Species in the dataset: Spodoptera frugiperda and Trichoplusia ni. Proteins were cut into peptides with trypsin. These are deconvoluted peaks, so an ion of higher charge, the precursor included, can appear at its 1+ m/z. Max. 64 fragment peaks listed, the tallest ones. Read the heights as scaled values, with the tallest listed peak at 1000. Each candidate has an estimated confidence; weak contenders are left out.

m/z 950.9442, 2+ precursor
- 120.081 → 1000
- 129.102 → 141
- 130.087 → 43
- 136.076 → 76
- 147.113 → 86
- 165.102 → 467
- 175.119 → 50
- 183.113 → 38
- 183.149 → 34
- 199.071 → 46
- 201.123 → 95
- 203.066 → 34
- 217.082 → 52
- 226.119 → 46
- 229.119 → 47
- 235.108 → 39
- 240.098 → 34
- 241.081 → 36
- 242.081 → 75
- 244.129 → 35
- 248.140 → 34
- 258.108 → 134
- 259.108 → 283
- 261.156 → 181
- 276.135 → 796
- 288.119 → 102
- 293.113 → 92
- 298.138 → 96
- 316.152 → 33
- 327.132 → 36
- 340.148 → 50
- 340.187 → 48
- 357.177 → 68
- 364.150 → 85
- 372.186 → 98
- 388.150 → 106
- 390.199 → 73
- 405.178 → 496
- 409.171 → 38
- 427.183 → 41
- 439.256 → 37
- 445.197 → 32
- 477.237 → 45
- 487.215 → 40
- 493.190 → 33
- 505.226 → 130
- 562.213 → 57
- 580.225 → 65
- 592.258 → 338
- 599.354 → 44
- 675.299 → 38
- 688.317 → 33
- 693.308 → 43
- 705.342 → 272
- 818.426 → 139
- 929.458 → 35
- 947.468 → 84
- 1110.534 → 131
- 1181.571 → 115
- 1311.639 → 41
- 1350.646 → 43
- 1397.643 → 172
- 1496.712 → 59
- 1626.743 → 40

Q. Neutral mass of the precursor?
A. It comes to 1899.874 Da, via (m/z − 1.00728) × 2.

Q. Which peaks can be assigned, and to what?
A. imm F (120.081), y1-H2O (129.102), y1-NH3 (130.087), imm Y (136.076), y1 (147.113), internal-LS-H2O (183.113), internal-SE-H2O (199.071), internal-LS (201.123), internal-SD (203.066), internal-SE (217.082), internal-EV (229.119), internal-AY (235.108), internal-QE-H2O (240.098), y2-NH3 (244.129), a2 (248.140), internal-QE (258.108), b2-NH3 (259.108), y2 (261.156), b2 (276.135), internal-SEA (288.119), internal-YE (293.113), internal-EVS-H2O (298.138), internal-EVS (316.152), internal-QEV (357.177), internal-EAY (364.150), y3-H2O (372.186), b3-NH3 (388.150), y3 (390.199), b3 (405.178), internal-EVSE (445.197), internal-AYEI (477.237), b4-NH3 (487.215), internal-EAYE (493.190), y4 (505.226), y5 (592.258), y6-NH3 (688.317), y6 (705.342), y7 (818.426), y8-H2O (929.458), y8 (947.468), y9 (1110.534), y10 (1181.571), y12 (1397.643), y13 (1496.712)

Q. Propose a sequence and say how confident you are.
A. FQEVSEAYEILSDENK (prob. 99%)